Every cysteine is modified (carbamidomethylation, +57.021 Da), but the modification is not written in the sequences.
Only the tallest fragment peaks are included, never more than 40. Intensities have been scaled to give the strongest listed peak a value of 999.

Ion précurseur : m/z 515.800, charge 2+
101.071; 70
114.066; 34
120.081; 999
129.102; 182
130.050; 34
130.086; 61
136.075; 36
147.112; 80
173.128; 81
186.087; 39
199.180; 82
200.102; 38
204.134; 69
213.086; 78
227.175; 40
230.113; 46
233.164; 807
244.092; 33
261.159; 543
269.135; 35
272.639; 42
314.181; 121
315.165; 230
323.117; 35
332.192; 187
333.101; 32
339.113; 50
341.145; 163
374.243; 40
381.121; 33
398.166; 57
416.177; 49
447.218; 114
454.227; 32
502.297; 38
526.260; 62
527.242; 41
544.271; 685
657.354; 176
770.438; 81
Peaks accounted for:
147.112  y1 +K
204.134  y2 +G
332.192  y3 +Q
447.218  y4 +D
544.271  y5 +P
272.639  y5++
657.354  y6 +L
770.438  y7 +I
261.159  b2 +LF
374.243  b3 +I
129.102  y1-H2O
130.086  y1-NH3
314.181  y3-H2O
315.165  y3-NH3
526.260  y5-H2O
527.242  y5-NH3
233.164  a2
186.087  internal-QG
199.180  internal-IL-CO
213.086  internal-PD
227.175  internal-IL
244.092  internal-DQ
341.145  internal-PDQ
398.166  internal-PDQG
454.227  internal-LPDQ
101.071  immonium Q
120.081  immonium F
Call: LFILPDQGK
Chance of being right: 99%
Modifications: none
Chemical formula: C49H79N11O13
Monoisotopic mass: 1029.5859 Da
Intensity explained: 90%
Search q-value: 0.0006
Observed mass: 1029.585 Da

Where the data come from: Sampled organism(s): Rattus norvegicus. Sample conditions: method: nanoLC-MS/MS, data-dependent acquisition, label-free. Enzyme used for proteolysis: trypsin.